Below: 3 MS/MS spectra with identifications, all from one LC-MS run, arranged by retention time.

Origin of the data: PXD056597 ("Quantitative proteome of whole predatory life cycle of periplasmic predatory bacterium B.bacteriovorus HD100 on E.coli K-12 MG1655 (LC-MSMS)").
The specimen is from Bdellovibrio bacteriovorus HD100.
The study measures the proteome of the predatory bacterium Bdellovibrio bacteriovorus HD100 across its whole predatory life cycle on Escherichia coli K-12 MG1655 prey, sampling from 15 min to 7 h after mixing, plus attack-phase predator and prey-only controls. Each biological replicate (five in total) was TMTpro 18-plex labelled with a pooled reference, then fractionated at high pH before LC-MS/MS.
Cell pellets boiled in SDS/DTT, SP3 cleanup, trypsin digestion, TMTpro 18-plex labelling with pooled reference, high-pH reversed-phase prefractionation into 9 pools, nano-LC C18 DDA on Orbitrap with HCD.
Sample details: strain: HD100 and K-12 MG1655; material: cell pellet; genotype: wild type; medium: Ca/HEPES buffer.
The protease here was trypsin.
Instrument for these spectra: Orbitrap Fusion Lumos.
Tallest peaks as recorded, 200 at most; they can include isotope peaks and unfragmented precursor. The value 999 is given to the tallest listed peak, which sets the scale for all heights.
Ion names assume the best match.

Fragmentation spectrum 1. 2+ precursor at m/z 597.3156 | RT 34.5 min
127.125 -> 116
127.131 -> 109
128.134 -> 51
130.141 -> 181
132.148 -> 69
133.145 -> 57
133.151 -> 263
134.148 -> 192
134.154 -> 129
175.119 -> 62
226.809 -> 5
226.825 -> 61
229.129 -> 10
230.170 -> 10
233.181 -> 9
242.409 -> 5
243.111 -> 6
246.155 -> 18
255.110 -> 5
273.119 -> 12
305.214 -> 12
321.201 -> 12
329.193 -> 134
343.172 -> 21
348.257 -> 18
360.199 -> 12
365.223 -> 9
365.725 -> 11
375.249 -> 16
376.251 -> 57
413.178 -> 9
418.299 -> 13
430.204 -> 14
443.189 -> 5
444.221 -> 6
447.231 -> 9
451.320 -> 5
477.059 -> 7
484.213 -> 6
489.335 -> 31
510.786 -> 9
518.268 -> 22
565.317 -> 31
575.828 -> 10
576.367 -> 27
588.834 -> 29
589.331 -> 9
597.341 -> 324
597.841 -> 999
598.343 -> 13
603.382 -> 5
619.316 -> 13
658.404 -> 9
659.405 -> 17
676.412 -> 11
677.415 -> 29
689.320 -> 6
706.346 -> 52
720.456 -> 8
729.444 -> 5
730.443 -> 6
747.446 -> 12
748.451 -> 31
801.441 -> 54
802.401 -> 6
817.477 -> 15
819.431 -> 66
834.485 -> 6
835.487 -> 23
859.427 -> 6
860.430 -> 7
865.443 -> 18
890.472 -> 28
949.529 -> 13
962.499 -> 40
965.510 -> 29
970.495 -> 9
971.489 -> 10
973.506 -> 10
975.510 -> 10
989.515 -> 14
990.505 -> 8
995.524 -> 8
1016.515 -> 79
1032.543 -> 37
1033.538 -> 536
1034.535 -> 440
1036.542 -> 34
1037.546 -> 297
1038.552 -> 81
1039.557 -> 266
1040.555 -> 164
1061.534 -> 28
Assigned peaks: y1 +R 175.119 | y3 +PG 329.193 | y4 +D 444.221 | b1 +[+304.2071]-I 418.299 | b2 +A 489.335 | b4 +GG 603.382 | b6 +M[+15.9949]D 865.443 | b7 +P 962.499 | b6-CH4SO 801.441 | precursor-CH4SO^2+ 565.317 | cleaved tag 305.214 | reporter 127.125 | reporter 127.131 | reporter 128.134 | reporter 130.141 | reporter 132.148 | reporter 133.145 | reporter 133.151 | reporter 134.148 | reporter 134.154
What it could be:
1) [+304.2071]-IAGGM[+15.9949]DPGR (confidence 0.90)
Probable second peptide in the scan: [+304.2071]-ALSTASNAR (2+, m/z 597.84): y2 246.155 | y3 360.199 | y4 447.231 | y5 518.268 | b3 576.367 | y6 619.316 | b4 677.415 | y7 706.346 | b5 748.451 | y8 819.431 | b6 835.487 | b7 949.529

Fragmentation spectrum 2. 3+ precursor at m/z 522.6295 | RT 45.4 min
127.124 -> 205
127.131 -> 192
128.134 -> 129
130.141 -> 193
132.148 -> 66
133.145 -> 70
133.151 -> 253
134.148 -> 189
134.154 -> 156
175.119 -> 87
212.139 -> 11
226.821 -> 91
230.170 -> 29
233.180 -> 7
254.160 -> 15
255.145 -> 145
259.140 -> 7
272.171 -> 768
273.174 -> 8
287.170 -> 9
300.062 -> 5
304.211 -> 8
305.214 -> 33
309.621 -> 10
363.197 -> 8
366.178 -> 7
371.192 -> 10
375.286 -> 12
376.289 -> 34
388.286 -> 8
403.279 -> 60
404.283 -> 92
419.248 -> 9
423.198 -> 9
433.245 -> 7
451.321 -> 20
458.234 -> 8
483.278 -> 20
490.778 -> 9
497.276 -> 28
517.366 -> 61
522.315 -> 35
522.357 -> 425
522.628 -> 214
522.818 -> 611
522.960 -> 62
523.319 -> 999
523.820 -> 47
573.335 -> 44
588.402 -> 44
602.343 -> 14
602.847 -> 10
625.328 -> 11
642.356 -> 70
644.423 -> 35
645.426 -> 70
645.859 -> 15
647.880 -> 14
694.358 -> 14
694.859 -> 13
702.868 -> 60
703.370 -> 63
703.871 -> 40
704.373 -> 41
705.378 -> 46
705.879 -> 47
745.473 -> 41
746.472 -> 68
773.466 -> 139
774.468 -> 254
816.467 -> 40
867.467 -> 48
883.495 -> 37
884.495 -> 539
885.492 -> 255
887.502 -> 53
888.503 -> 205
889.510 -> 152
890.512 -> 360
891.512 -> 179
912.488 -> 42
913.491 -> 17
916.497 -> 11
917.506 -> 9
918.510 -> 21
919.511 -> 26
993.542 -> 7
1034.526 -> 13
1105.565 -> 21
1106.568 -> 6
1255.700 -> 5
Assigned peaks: y1 +R 175.119 | y3 +ST 363.197 | y5 +PL 573.335 | y5^2+ 287.170 | y10 1034.526 | y11 +A 1105.565 | b5^2+ 433.245 | b7 +GA 993.542 | b7^2+ 497.276 | b9^2+ +PL 602.343 | b10^2+ +S 645.859 | y2-NH3 259.140 | precursor^3+ 522.628 | cleaved tag 305.214 | reporter 127.124 | reporter 127.131 | reporter 128.134 | reporter 130.141 | reporter 132.148 | reporter 133.145 | reporter 133.151 | reporter 134.148 | reporter 134.154 | precursor^3+ 13C 522.960 | b9^2+ 13C 602.847 | y11 13C 1106.568
What it could be:
1) [+304.2071]-RAGFEGAPLSTR (confidence 0.90)

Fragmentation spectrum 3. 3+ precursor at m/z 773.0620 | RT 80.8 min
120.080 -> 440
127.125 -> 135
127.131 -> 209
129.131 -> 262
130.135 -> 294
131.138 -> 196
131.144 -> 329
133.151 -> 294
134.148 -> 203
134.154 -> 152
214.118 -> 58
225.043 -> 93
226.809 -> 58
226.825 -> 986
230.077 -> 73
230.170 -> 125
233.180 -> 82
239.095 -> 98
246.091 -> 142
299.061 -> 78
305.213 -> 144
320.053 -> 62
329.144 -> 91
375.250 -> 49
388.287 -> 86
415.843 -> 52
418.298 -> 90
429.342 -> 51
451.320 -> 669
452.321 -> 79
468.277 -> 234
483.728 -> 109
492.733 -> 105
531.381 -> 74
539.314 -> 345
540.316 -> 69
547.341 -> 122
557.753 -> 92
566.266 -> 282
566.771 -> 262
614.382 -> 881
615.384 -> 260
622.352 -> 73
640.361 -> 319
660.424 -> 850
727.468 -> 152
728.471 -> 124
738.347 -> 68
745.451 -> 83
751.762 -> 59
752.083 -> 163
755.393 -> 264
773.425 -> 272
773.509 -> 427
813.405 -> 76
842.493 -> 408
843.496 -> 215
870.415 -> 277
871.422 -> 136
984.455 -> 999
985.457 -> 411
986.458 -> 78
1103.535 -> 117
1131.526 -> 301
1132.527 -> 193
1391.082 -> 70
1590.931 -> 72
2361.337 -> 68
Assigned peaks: y1 +K[+304.2071] 451.320 | y2 +Y 614.382 | y3 +I 727.468 | y4 +D 842.493 | b1 +[+304.2071]-Y 468.277 | b2 +A 539.314 | b3 +T 640.361 | b4 +D 755.393 | b5 +D 870.415 | b6 +N 984.455 | b7 +F 1131.526 | b3-H2O 622.352 | a7 1103.535 | internal NV 214.118 | internal DN 230.077 | internal MN 246.091 | internal NVD 329.144 | immonium F 120.080 | cleaved tag 305.213 | reporter 127.125 | reporter 127.131 | reporter 129.131 | reporter 130.135 | reporter 131.138 | reporter 131.144 | reporter 133.151 | reporter 134.148 | reporter 134.154 | y1 13C 452.321 | b2 13C 540.316 | y2 13C 615.384 | y3 13C 728.471 | y4 13C 843.496 | b5 13C 871.422 | b6 13C 985.457 | b6 13C2 986.458 | b7 13C 1132.527
What it could be:
1) [+304.2071]-YATDDNFMNVDIYK[+304.2071] (confidence 0.99)